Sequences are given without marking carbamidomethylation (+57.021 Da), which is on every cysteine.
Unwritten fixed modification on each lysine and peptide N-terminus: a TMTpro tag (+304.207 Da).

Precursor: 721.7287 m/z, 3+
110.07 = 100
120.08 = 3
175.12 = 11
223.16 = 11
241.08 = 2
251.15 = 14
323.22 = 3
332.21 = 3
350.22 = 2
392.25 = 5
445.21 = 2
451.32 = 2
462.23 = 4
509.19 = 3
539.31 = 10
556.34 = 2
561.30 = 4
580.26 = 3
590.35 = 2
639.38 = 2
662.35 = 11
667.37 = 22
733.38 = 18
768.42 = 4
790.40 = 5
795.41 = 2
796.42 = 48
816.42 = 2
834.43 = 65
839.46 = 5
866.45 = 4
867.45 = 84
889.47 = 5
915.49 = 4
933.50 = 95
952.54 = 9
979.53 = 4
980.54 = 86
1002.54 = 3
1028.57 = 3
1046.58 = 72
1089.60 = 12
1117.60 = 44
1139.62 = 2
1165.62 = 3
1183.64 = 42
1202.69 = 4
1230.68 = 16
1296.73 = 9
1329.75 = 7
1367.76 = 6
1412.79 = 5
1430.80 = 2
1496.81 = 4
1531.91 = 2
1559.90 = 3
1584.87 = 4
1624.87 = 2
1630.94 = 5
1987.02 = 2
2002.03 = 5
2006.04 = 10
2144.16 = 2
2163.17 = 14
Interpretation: SFQEALHLVTATVGTER
Probability: 0.99
Formula: C89[13C]7H156N24[15N]2O30
Precursor error: -0.6 ppm
Share of listed intensity explained: 92%
Backbone bonds with an ion: 14 of 16
Residues whose order the peaks leave open: G14-E16
What each peak is: 110.07 = imm(H) | 120.08 = imm(F) | 175.12 = y1 | 223.16 = internal-LH-CO | 251.15 = internal-LH | 350.22 = internal-HLV | 392.25 = b1 | 445.21 = y4-NH3 | 462.23 = y4 | 539.31 = b2 | 561.30 = y5 | 639.38 = a3 | 662.35 = y6 | 667.37 = b3 | 733.38 = y7 | 768.42 = a4 | 796.42 = b4 | 816.42 = y8-H2O | 834.43 = y8 | 839.46 = a5 | 867.45 = b5 | 915.49 = y9-H2O | 933.50 = y9 | 952.54 = a6 | 980.54 = b6 | 1028.57 = y10-H2O | 1046.58 = y10 | 1089.60 = a7 | 1117.60 = b7 | 1165.62 = y11-H2O | 1183.64 = y11 | 1202.69 = a8 | 1230.68 = b8 | 1296.73 = y12 | 1329.75 = b9 | 1367.76 = y13 | 1412.79 = b10-H2O | 1430.80 = b10 | 1496.81 = y14 | 1584.87 = b12-H2O | 1624.87 = y15 | 2163.17 = parent

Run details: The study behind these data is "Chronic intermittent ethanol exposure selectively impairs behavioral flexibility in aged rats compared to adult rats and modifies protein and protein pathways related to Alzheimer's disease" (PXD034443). Material from Rattus norvegicus was analysed. Experimental condition: material: hippocampus; time: aged (70 weeks old at start); tmt mix: ethanol gavage and water gavage rats; fraction: 13. Enzymatic digestion was performed using trypsin. Note that the instrument was Q Exactive HF.